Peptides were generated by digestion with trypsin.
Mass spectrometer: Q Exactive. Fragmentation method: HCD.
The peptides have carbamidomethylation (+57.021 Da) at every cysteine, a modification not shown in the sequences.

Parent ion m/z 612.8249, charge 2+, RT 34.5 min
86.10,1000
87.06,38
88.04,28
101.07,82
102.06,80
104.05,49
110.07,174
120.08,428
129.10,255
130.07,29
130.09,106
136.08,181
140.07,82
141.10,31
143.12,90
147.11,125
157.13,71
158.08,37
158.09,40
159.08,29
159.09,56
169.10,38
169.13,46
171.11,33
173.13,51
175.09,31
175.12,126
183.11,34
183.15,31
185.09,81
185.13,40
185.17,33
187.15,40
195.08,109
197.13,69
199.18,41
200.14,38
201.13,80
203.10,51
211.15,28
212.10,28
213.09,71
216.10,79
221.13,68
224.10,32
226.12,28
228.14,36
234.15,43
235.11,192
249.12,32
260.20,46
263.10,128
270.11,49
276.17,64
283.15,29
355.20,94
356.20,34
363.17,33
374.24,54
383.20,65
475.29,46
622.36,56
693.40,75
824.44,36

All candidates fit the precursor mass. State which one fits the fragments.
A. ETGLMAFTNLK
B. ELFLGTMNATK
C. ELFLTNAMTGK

ETGLMAFTNLK (A). Matched b and y ions by option: 7 for A, 1 for B and 1 for C.

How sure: 0.99
Peak labels: imm L/I at 86.10, imm N at 87.06, a1 at 102.06, imm M at 104.05, imm F at 120.08, y1-H2O at 129.10, y1-NH3 at 130.09, int(GL-CO) at 143.12, y1 at 147.11, int(TG) at 159.08, int(GL) at 171.11, int(NL-CO) at 200.14, a2 at 203.10, b2-H2O at 213.09, int(TN) at 216.10, int(FT-CO) at 221.13, int(NL) at 228.14, int(FT) at 249.12, y2 at 260.20, b3-H2O at 270.11, int(FTN) at 363.17, y3 at 374.24, b4-H2O at 383.20, y4 at 475.29, y5 at 622.36, y6 at 693.40, y7 at 824.44